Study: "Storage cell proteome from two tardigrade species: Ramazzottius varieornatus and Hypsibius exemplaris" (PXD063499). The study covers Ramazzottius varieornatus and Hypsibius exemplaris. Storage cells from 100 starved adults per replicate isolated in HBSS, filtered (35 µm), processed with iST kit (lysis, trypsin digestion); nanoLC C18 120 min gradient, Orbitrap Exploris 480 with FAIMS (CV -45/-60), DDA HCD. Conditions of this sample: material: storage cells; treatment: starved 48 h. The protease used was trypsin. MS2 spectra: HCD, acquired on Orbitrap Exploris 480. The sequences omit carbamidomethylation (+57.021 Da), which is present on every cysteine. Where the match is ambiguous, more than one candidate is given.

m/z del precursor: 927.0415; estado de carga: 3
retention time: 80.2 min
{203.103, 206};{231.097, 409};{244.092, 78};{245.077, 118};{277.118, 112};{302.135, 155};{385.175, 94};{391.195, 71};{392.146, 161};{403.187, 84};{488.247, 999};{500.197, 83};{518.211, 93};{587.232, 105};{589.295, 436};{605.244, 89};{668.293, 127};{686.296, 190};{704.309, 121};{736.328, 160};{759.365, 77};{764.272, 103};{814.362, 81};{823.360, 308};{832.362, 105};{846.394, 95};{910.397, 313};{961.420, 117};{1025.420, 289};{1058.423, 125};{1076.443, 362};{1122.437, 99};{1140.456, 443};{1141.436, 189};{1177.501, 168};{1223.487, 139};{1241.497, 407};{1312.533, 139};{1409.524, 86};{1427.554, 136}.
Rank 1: TEATDSVQDEFEDATDDSSM(ox)TPSER - 99%
PTMs: oxidation on M20
Calculated mass: 2778.0934 Da
Precursor error: +3.3 ppm
From protein: Uncharacterized protein (RvY_09625-1, A0A1D1VA16)
Observed mass: 2778.103 Da
Peak assignments:
y3	391.195
y4	488.247
y5	589.295
y6	736.328
y7	823.360
y8	910.397
y9	1025.420
y10	1140.456
y11	1241.497
y12	1312.533
y13	1427.554
b2	231.097
b3	302.135
b4	403.187
b5	518.211
b6	605.244
b7	704.309
b8	832.362
b10	1076.443
b11	1223.487
y7-CH4SO	759.365
y8-CH4SO	846.394
y9-CH4SO	961.420
y10-H2O	1122.437
y11-CH4SO	1177.501
y13-H2O	1409.524
b4-H2O	385.175
b5-H2O	500.197
b6-H2O	587.232
b7-H2O	686.296
b8-H2O	814.362
b10-H2O	1058.423
a2	203.103
int(QD)	244.092
int(DE)	245.077
int(EF)	277.118
int(DEF)	392.146